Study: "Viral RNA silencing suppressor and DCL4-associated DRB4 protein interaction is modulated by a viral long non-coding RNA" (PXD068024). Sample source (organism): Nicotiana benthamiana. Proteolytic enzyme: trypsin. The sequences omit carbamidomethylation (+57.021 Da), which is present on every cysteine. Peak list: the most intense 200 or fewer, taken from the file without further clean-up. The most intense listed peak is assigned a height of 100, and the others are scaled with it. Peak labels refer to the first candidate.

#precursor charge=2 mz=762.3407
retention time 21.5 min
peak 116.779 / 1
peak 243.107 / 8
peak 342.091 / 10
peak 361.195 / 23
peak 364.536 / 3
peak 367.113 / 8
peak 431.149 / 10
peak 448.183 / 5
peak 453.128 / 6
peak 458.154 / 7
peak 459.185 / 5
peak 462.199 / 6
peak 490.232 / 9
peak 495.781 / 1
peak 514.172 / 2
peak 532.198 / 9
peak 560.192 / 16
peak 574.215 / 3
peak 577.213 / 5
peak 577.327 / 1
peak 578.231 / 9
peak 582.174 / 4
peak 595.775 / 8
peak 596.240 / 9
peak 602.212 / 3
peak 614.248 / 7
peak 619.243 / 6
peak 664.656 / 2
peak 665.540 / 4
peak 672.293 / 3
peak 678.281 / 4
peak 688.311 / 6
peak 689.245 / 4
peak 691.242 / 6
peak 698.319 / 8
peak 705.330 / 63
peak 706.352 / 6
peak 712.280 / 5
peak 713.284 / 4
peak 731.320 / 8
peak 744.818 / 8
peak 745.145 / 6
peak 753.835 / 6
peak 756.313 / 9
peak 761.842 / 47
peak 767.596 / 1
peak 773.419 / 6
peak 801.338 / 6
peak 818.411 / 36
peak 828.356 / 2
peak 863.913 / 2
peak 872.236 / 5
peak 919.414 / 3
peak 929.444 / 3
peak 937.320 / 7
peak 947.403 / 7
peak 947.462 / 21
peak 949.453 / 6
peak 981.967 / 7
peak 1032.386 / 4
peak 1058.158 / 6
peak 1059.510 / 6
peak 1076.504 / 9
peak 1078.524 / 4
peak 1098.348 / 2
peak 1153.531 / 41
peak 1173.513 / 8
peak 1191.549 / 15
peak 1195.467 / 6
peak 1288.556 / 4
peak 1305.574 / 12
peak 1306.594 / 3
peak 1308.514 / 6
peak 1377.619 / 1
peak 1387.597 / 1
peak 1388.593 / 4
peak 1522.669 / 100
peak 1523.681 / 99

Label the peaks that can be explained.
361.195,y2
431.149,b4-NH3
448.183,b4
490.232,y3
560.192,b5-NH3
577.213,b5
595.775,y9^2
688.311,y5-NH3
689.245,b6-NH3
705.330,y5
753.835,precursor-NH3^2
801.338,b7-H2O
818.411,y6
919.414,a8
929.444,y7-H2O
947.403,b8
947.462,y7
1076.504,y8
1173.513,y9-NH3
1288.556,y10-NH3
1305.574,y10
1523.681,precursor

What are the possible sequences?
- FADNEELQSEWR (prob. 99%)